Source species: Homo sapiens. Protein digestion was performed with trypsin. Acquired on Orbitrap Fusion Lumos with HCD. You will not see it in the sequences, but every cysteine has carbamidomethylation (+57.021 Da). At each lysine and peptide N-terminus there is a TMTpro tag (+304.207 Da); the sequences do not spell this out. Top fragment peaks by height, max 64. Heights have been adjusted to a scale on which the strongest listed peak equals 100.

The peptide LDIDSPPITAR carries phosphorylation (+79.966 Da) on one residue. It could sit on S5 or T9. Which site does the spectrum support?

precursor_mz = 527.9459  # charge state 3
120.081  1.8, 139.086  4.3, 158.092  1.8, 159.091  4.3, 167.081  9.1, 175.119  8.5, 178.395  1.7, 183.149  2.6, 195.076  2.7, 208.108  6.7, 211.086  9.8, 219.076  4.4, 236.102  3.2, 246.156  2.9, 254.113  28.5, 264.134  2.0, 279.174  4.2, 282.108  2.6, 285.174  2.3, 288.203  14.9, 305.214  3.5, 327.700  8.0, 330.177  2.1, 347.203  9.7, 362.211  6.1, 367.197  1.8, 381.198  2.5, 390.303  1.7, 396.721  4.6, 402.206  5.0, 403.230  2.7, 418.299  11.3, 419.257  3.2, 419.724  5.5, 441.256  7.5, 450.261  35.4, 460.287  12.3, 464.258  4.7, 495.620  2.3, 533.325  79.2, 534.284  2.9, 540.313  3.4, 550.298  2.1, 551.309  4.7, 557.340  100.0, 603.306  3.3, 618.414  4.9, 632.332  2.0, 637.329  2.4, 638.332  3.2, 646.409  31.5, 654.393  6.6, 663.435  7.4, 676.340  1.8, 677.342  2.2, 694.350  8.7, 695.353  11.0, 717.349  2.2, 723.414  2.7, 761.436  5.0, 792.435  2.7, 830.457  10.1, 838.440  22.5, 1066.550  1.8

S5 fits y3 at 347.203, y4 at 460.287 and y5 at 557.340; the alternative, T9, fails to. The site of modification is S5; the peptide is LDIDS(ph)PPITAR.

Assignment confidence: confident
Identified fragments: y1 = 175.119; y2 = 246.156; y3 = 347.203; y4 = 460.287; y5 = 557.340; y5^2 = 279.174; y6 = 654.393; y6^2 = 327.700; b1 = 418.299; b2 = 533.325; b3 = 646.409; b4 = 761.436; y1-NH3 = 158.092; y3-NH3 = 330.177; y5-NH3 = 540.313; y7-H3PO4 = 723.414; y7-H3PO4^2 = 362.211; y8-H3PO4 = 838.440; y8-H3PO4^2 = 419.724; y10-H3PO4 = 1066.550; b5-H3PO4 = 830.457; a1 = 390.303; a3 = 618.414; tag ion = 305.214